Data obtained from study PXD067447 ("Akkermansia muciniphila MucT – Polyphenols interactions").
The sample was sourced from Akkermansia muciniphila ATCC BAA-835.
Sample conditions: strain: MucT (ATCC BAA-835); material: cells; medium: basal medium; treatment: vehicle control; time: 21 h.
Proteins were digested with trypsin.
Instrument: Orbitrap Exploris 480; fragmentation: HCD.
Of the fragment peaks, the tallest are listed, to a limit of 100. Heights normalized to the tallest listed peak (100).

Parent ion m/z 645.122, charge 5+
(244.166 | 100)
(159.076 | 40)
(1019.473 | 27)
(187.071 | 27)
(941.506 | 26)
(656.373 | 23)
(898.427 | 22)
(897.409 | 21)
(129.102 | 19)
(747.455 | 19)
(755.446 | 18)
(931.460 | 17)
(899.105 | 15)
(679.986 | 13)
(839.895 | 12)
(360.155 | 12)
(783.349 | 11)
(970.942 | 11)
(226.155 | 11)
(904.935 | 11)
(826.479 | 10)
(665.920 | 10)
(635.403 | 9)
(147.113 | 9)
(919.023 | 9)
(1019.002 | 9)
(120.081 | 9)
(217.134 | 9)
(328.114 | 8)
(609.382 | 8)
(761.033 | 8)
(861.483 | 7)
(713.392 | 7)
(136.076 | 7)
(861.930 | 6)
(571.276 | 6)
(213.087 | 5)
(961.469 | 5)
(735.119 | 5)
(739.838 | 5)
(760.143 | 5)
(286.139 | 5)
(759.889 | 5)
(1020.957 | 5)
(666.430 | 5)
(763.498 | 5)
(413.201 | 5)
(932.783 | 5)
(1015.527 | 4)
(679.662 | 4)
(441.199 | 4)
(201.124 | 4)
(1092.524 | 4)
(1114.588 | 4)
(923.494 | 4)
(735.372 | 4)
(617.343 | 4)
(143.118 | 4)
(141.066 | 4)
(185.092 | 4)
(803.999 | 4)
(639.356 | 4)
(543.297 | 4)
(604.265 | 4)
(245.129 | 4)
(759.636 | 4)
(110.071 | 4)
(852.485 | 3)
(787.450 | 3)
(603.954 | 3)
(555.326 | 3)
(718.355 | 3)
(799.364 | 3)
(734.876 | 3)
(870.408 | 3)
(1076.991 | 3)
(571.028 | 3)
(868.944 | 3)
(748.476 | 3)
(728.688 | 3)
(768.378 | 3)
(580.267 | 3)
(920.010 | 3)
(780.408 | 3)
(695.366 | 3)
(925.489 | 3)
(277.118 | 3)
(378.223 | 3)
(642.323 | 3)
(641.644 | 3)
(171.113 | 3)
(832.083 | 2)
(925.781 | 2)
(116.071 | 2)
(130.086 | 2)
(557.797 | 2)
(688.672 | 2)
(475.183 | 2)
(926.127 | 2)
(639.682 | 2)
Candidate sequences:
1. DAVTRLGLDPFDLSGETHRMHAMQLADPK, probability 0.99
PTMs: none | Formula: C138H221N41O44S2 | Calculated monoisotopic mass: 3220.5758 Da | Cleavages seen: 17 of 28 | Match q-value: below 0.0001 | Source protein: Non-specific serine/threonine protein kinase (Amuc_1769, B2UMN1) | Order not fixed by the main ion series: D1-A2, T4-R5, S14-E16, T17-H18, M20-L25, A26-D27
Interpreted peaks:
* 110.071 = immonium H
* 120.081 = immonium F
* 129.102 = y_1-H2O
* 130.086 = y_1-NH3
* 143.118 = internal AV-CO
* 147.113 = y_1
* 159.076 = a_2
* 171.113 = internal AV
* 185.092 = internal DP-CO
* 187.071 = b_2
* 201.124 = internal VT
* 213.087 = internal DP
* 217.134 = internal PF-CO
* 226.155 = y_2-H2O
* 244.166 = y_2
* 245.129 = internal PF
* 286.139 = b_3
* 360.155 = internal DPF
* 413.201 = y_4-NH3
* 475.183 = internal DPFD
* 543.297 = b_5
* 571.276 = y_10²⁺
* 639.356 = b_6-NH3
* 642.323 = b_18³⁺
* 656.373 = b_6
* 679.662 = y_18³⁺
* 713.392 = b_7
* 728.688 = y_19³⁺
* 761.033 = y_20³⁺
* 768.378 = y_13²⁺
* 799.364 = y_21³⁺
* 826.479 = b_8
* 904.935 = y_16²⁺
* 923.494 = b_9-H2O
* 931.460 = b_25³⁺
* 941.506 = b_9
* 961.469 = y_17²⁺
* 1019.002 = y_18²⁺
* 1092.524 = y_19²⁺